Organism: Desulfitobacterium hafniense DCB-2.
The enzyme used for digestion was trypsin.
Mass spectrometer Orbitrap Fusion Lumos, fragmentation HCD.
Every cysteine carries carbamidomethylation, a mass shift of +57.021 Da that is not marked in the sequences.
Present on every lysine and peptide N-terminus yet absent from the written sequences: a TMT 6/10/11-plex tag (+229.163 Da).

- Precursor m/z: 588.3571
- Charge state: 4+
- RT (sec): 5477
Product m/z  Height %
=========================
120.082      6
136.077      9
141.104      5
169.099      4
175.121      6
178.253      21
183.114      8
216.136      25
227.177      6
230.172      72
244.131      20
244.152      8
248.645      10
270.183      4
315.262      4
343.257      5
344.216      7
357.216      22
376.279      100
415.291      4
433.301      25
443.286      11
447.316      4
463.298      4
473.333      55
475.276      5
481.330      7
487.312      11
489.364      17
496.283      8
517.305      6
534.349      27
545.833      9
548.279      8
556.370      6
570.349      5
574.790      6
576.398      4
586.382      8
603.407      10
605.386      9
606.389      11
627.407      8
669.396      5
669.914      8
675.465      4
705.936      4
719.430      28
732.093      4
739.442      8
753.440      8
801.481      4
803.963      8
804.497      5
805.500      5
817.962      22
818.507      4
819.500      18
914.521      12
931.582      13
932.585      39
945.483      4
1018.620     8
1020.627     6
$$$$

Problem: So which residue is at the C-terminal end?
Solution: Residue: lysine (K).

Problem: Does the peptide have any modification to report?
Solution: No reportable modification.

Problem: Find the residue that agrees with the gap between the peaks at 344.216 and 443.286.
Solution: The gap amounts to 99.070; the matching residue is valine (V) at residue mass 99.068.

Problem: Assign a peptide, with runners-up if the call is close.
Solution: NVLAATDVRPAPAELNLK
Est. probability: 0.99

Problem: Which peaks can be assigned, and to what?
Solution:
376.279  y1
230.172  whole tag
357.216  int LAAT
817.962  b14^2
244.131  int AAT
489.364  y2
914.521  b7
443.286  b2
603.407  y3
627.407  b4
586.382  y3-NH3
753.440  b13^2
344.216  b1
556.370  b3
669.396  b11^2
415.291  a2

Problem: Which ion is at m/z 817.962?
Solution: At m/z 817.962 the ion is b14^2, which denotes the first 14 residues (NVLAATDVRPAPAE), charge 2+.

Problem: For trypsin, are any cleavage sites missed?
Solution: No.

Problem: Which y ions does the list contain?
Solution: y1, y2 and y3.